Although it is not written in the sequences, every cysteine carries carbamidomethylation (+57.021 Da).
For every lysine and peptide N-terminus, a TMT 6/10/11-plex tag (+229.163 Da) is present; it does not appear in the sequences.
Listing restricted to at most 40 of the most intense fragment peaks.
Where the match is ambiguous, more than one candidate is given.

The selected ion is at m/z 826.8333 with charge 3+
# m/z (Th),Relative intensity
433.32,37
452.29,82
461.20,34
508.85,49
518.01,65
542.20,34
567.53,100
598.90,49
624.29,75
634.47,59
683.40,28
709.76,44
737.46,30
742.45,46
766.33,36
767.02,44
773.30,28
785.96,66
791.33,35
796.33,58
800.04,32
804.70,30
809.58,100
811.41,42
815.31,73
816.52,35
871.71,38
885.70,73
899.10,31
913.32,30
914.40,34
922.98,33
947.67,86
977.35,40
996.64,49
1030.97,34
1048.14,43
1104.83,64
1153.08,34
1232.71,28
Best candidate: LVHLQTLVLNGNPLLHAQLR (almost certain, 99%)
From protein: Protein flightless-1 homolog (FLII, Q13045); Location: 173-192; Taxon: Homo sapiens; Precursor neutral mass: 2477.478 Da; Order not fixed by the main ion series: L1-L7, N10-G11, A17-L19
Matched peaks:
m/z 624.29: y5
m/z 737.46: y6
m/z 947.67: y8
m/z 1232.71: y11
m/z 518.01: b7 2+
m/z 567.53: b8 2+
m/z 709.76: b11 2+
m/z 766.33: b12 2+
m/z 815.31: b13 2+
m/z 871.71: b14 2+
m/z 996.64: b16 2+
m/z 1153.08: b19 2+

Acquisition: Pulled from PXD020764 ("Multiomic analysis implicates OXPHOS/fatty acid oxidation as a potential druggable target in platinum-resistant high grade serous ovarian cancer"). Sample source (organism): Homo sapiens. Protease used: trypsin. Measured on Orbitrap Fusion (CID). Fragment m/z values are accurate only to about 0.5.